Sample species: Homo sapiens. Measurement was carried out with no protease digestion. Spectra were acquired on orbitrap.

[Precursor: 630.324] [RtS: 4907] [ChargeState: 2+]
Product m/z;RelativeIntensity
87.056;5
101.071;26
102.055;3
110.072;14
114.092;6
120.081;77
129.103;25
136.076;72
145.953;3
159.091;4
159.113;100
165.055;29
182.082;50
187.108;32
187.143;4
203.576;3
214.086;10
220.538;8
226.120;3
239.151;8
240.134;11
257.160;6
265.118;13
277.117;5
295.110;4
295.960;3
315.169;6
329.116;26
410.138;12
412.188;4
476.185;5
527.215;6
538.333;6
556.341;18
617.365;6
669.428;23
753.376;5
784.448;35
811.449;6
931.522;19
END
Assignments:
m/z 159.113: a2
m/z 120.081: imm F
m/z 136.076: imm Y
m/z 182.082: y1
m/z 784.448: b7
m/z 187.108: b2
m/z 329.116: y2
m/z 101.071: imm Q
m/z 669.428: b6
m/z 931.522: b8
m/z 556.341: b5
m/z 265.118: y2-CH4SO
m/z 410.138: int DFM[Oxidation]
m/z 257.160: int QK
m/z 538.333: b5-H2O
m/z 527.215: y4-CH4SO
m/z 315.169: b3
m/z 476.185: y3
m/z 753.376: y6-CH4SO
m/z 412.188: y3-CH4SO
m/z 295.110: int FM[Oxidation]
Putative peptide: SVQKLIDFM[Oxidation]Y (0.99)
Molecular formula: C58H90N12O17S | Intensity explained: 78% | Cleavages seen: 7 of 9 | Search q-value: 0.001 | From protein: Zinc finger and BTB domain-containing protein 20 (ZBTB20, Q9HC78) | Neutral mass: 1258.633 Da | Residues the ladder does not order: S1-V2, K4-L5